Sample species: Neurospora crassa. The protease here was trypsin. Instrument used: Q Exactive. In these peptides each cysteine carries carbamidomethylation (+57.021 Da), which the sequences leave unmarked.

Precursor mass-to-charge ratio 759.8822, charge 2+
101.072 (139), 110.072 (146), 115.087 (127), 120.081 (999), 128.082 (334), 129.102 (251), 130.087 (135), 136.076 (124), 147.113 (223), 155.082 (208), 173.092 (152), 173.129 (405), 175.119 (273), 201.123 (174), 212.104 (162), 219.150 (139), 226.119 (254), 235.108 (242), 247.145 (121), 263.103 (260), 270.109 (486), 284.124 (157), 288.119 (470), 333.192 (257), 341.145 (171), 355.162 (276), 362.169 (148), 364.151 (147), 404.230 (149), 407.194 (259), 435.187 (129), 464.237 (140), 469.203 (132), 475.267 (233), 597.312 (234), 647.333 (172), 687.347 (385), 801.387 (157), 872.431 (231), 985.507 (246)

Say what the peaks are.
147.113 = y1 | 333.192 = y2 | 404.230 = y3 | 475.267 = y4 | 687.347 = y6 | 801.387 = y7 | 872.431 = y8 | 985.507 = y9 | 173.092 = b2 | 288.119 = b3 | 435.187 = b4 | 647.333 = b6 | 129.102 = y1-H2O | 130.087 = y1-NH3 | 155.082 = b2-H2O | 270.109 = b3-H2O | 407.194 = a4 | 212.104 = int. NP | 219.150 = int. FV-CO | 235.108 = int. DF-CO | 247.145 = int. FV | 263.103 = int. DF | 284.124 = int. PDA | 355.162 = int. PDAA | 362.169 = int. DFV | 364.151 = int. TDF | 120.081 = immonium F

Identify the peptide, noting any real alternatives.
1. ATDFVLANPDAAWK: confident, 99%

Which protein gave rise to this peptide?
4-amino-5-hydroxymethyl-2-methylpyrimidine phosphate synthase (nmt-1, A7UXC1), residues 227 to 240.

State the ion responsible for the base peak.
The peak at m/z 120.081 is assigned to immonium F, which represents the immonium ion of phenylalanine.

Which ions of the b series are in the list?
b2, b3, b4 and b6.